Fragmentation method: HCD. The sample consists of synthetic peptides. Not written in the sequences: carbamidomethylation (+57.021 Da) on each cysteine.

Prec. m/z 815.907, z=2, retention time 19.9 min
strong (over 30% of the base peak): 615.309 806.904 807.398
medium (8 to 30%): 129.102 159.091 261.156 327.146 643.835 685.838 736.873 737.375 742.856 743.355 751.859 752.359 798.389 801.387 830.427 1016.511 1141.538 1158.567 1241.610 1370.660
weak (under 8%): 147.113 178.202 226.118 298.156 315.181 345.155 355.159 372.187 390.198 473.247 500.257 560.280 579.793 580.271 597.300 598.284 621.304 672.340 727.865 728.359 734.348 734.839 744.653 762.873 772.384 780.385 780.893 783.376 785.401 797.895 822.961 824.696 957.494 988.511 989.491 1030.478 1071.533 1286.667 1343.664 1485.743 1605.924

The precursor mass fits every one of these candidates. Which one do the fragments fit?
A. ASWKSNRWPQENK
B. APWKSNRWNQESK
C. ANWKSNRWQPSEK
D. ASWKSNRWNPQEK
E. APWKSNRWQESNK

Selected: A, ASWKSNRWPQENK. Count the b and y ions that match: 23 for A, 3 for B, 4 for C, 17 for D and 6 for E.

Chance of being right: 0.99
What each peak is:
- y1-H2O+, 129.102
- y1+, 147.113
- imm(W), 159.091
- int. PQ, 226.118
- y2+, 261.156
- int. WK, 315.181
- b3-H2O+, 327.146
- b3+, 345.155
- int. PQE, 355.159
- y3-H2O+, 372.187
- y3+, 390.198
- b4+, 473.247
- b5+, 560.280
- y9++, 579.793
- y5-H2O+, 597.300
- y5-NH3+, 598.284
- y5+, 615.309
- b10++, 621.304
- y10++, 643.835
- b11++, 685.838
- y11-H2O++, 727.865
- y11-NH3++, 728.359
- b12-NH3++, 734.348
- y11++, 736.873
- y11++ isotope, 737.375
- b12++, 742.856
- b12++ isotope, 743.355
- y12++, 780.385
- y12++ isotope, 780.893
- y6-H2O+, 783.376
- y6+, 801.387
- p-H2O++, 806.904
- p-NH3++, 807.398
- b7+, 830.427
- y7+, 957.494
- a8+, 988.511
- b8+, 1016.511
- y8+, 1071.533
- y9-NH3+, 1141.538
- y9+, 1158.567
- b10+, 1241.610
- y10+, 1286.667
- b11+, 1370.660